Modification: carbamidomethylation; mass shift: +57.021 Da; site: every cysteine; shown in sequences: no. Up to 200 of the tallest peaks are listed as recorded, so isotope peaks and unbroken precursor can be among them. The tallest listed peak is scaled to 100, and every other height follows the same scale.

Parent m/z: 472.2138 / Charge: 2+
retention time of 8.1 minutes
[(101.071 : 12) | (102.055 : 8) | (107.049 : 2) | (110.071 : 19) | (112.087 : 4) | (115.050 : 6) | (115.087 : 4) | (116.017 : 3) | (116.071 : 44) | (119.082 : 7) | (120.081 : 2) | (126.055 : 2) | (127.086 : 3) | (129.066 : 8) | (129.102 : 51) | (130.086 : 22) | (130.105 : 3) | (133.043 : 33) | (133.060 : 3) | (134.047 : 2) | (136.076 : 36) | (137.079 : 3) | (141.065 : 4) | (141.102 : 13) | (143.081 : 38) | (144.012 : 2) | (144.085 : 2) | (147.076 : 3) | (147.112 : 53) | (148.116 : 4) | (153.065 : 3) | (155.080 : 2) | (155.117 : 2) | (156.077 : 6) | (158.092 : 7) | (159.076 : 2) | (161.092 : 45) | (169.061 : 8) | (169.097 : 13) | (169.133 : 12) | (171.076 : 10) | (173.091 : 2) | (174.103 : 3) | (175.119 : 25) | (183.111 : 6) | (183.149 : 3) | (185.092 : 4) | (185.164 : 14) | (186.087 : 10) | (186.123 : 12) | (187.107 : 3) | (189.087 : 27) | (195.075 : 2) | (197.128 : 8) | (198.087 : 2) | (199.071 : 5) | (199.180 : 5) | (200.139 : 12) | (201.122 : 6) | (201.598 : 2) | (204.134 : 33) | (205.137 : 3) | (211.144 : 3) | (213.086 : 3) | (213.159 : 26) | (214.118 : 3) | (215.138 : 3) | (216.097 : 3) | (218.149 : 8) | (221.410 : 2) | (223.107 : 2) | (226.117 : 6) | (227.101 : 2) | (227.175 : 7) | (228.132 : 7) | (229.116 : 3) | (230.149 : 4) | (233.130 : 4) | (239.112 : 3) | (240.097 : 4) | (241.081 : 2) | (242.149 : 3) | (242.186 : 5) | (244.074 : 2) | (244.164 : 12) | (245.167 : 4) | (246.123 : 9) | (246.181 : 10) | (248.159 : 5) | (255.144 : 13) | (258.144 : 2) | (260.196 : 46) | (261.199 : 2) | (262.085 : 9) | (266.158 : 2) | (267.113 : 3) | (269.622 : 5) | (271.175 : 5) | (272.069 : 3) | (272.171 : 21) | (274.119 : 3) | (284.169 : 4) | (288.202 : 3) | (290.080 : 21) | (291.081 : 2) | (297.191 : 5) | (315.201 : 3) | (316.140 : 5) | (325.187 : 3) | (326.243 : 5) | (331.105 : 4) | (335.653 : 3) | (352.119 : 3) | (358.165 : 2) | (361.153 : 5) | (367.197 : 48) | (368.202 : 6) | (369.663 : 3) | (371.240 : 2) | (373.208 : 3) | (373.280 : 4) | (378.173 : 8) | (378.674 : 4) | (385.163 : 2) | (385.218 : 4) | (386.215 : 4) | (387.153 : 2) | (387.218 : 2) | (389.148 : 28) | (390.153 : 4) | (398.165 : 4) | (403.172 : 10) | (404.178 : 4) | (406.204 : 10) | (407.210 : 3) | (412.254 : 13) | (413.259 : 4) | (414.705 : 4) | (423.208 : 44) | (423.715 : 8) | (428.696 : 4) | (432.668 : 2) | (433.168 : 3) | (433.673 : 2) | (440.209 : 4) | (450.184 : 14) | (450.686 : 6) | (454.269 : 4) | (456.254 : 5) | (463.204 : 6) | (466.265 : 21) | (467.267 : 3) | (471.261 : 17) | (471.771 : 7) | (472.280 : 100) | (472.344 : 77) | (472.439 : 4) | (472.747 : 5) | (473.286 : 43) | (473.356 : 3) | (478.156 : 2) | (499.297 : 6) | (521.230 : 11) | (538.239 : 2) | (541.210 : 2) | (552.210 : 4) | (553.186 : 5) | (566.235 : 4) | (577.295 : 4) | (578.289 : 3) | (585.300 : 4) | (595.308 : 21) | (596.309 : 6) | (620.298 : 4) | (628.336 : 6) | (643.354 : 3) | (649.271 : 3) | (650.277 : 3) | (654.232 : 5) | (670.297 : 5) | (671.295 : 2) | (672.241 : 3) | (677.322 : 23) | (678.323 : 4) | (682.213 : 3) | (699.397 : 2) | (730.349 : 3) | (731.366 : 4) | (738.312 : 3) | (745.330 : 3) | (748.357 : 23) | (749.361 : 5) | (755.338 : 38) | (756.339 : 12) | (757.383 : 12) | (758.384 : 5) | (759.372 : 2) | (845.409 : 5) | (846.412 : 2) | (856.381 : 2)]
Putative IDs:
* STCEVYGK, 0.99
Molecular formula: C39H62N10O15S; Precursor error: +1.4 ppm; Bond coverage: 7 of 7; Precursor neutral mass: 942.413 Da; Peptide ends: one end was not made by the enzyme; Order taken from the database: none
Annotation:
| m/z | ion |
|---|---|
| 147.112 | y_1 |
| 204.134 | y_2 |
| 367.197 | y_3 |
| 466.265 | y_4 |
| 595.308 | y_5 |
| 755.338 | y_6 |
| 378.173 | y_6++ |
| 856.381 | y_7 |
| 428.696 | y_7++ |
| 189.087 | b_2 |
| 478.156 | b_4 |
| 129.102 | y_1-H2O |
| 130.086 | y_1-NH3 |
| 186.123 | y_2-H2O |
| 187.107 | y_2-NH3 |
| 577.295 | y_5-H2O |
| 738.312 | y_6-NH3 |
| 369.663 | y_6-NH3++ |
| 171.076 | b_2-H2O |
| 331.105 | b_3-H2O |
| 161.092 | a_2 |
| 463.204 | parent-H2O++ |
| 389.148 | internal CEV |
| 552.210 | internal CEVY |
| 102.055 | imm. E |
| 133.043 | imm. C(cam) |
| 136.076 | imm. Y |
| 130.105 | y_1-H2O iso1 |
| 134.047 | imm. C(cam) iso1 |
| 137.079 | imm. Y iso1 |
| 148.116 | y_1 iso1 |
| 205.137 | y_2 iso1 |
| 368.202 | y_3 iso1 |
| 378.674 | y_6++ iso1 |
| 390.153 | internal CEV iso1 |
| 467.267 | y_4 iso1 |
| 596.309 | y_5 iso1 |
| 756.339 | y_6 iso1 |

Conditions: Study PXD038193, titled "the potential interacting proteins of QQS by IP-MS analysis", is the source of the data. In terms of species, the sample is from Arabidopsis thaliana. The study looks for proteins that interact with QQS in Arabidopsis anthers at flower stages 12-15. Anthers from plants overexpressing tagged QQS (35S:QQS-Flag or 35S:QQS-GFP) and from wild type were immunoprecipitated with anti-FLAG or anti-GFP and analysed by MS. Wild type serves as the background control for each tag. Recorded for this sample: material: anthers; time: flower stage 12-15; genotype: wild type; extract: anti-FLAG immunoprecipitation. Proteolysis was carried out with trypsin. Instrument: LTQ, HCD.